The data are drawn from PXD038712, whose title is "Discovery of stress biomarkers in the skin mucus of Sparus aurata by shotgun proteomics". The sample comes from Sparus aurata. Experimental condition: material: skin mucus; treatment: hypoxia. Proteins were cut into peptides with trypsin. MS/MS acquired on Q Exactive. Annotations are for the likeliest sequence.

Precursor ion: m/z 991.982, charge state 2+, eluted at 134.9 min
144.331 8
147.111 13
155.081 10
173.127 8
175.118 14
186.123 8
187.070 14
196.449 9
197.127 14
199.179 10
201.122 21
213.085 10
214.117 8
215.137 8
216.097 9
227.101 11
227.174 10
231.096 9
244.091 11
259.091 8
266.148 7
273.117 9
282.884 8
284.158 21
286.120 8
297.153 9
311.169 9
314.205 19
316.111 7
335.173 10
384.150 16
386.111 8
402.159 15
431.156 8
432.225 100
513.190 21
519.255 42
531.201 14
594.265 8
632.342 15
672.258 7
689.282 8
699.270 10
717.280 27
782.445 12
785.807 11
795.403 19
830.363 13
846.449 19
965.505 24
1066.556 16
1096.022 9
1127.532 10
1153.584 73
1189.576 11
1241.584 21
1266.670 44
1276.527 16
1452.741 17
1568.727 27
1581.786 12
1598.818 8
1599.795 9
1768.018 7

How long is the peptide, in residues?
A total of 19 residues.

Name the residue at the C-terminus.
K (lysine).

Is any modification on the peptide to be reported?
No.

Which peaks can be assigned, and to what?
147.11 y1, 155.08 internal PG, 173.13 internal IS-CO, 187.07 internal GE, 201.12 internal IS, 216.10 b3, 231.10 internal EE-CO, 244.09 internal GGE, 259.09 internal EE, 273.12 b4, 286.12 internal PGM, 316.11 internal GEE, 335.17 y3, 384.15 b5-H2O, 402.16 b5, 432.23 y4, 513.19 b6-H2O, 519.26 y5, 531.20 b6, 632.34 y6, 689.28 a7, 699.27 b7-H2O, 717.28 b7, 795.40 y7, 830.36 b8, 965.51 y9, 1066.56 y10, 1153.58 y11, 1266.67 y12, 1452.74 y13, 1581.79 y14

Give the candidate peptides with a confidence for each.
TGGGEEWISTGLYLSPGMK
Conf.: secure

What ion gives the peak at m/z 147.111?
The ion y1 gives the peak at m/z 147.111; it corresponds to the last residue (K), charge 1+.